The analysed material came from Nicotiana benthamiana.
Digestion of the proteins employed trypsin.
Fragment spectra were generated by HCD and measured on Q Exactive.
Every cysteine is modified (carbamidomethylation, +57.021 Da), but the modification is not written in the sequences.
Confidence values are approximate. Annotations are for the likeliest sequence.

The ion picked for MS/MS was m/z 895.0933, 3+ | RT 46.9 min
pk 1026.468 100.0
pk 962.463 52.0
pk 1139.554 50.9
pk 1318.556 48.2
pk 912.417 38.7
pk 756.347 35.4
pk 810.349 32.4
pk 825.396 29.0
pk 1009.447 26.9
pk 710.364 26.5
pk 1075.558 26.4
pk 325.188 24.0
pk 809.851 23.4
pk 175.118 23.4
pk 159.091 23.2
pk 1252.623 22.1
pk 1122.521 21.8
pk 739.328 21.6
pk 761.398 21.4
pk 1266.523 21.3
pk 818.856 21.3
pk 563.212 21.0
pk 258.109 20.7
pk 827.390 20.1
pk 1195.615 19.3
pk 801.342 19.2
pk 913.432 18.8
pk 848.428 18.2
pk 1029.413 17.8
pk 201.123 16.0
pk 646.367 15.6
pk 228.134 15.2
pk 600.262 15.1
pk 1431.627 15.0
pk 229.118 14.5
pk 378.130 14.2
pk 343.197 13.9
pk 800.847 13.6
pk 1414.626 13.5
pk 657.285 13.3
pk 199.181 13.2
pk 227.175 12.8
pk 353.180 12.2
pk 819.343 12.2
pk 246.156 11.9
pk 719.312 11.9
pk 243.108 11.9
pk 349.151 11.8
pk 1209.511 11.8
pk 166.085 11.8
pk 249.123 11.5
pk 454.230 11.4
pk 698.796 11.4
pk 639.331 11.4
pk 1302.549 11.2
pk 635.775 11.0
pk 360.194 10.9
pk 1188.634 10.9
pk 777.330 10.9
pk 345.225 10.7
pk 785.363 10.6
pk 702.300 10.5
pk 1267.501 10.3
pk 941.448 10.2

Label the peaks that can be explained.
175.118	y1
199.181	IL-CO internal
201.123	a2
227.175	IL internal
228.134	LN internal
229.118	b2
243.108	NQ internal
246.156	y2
258.109	QE internal
345.225	y3
378.130	FDD internal
600.262	b5
639.331	y5
646.367	y6-CH4SO
657.285	b6
710.364	y6
739.328	b7-NH3
756.347	b7
761.398	y7-CH4SO
825.396	y7
827.390	b8
848.428	y8-CH4SO
912.417	y8
962.463	y9-CH4SO
1009.447	y9-NH3
1026.468	y9
1075.558	y10-CH4SO
1122.521	y10-NH3
1139.554	y10
1188.634	y11-CH4SO
1252.623	y11
1318.556	b12
1414.626	b13-NH3
1431.627	b13

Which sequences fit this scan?
VENQEGVANFDDILLNSDAFM[Oxidation]VAR
ID confidence: secure

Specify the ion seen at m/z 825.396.
You are looking at y7 at m/z 825.396, which corresponds to the last 7 residues (DAFMVAR), charge 1+.

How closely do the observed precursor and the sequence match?
Computed m/z 895.0938, giving -0.5 ppm error.

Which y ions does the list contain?
y1, y2, y3, y5, y6, y7, y8, y9, y10 and y11.